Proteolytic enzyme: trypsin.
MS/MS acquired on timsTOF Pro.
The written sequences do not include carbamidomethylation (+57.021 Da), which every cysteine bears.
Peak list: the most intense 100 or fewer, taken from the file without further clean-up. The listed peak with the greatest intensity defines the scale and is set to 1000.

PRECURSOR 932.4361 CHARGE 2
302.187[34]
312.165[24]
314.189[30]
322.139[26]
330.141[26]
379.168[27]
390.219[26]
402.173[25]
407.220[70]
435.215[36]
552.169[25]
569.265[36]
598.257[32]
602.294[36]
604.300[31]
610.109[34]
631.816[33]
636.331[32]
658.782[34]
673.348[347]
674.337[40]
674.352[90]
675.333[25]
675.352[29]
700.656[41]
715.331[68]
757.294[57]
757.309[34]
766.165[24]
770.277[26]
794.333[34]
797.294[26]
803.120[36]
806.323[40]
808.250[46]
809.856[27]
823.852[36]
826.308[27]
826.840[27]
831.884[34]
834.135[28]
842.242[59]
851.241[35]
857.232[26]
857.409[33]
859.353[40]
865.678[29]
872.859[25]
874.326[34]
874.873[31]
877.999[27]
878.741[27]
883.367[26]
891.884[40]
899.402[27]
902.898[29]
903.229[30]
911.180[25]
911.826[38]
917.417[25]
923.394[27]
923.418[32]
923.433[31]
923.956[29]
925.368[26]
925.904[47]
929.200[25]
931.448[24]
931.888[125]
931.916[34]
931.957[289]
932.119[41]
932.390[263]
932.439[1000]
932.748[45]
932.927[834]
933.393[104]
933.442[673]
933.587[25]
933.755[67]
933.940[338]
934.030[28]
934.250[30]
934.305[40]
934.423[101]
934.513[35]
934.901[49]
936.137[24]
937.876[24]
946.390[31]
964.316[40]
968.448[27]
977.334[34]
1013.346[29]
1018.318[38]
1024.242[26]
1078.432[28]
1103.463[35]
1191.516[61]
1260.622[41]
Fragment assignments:
322.139,b3
673.348,y6
674.352,y6 isotope
675.352,y6 2nd isotope
715.331,y12^2+
899.402,y8-H2O
917.417,y8
923.433,precursor-H2O^2+
932.439,precursor^2+
1191.516,b10
First choice: YGTLPQTWEDPGEKDK
Match confidence: 0.50
Other possibilities: anything else [0.50]
Observed mass: 1862.858 Da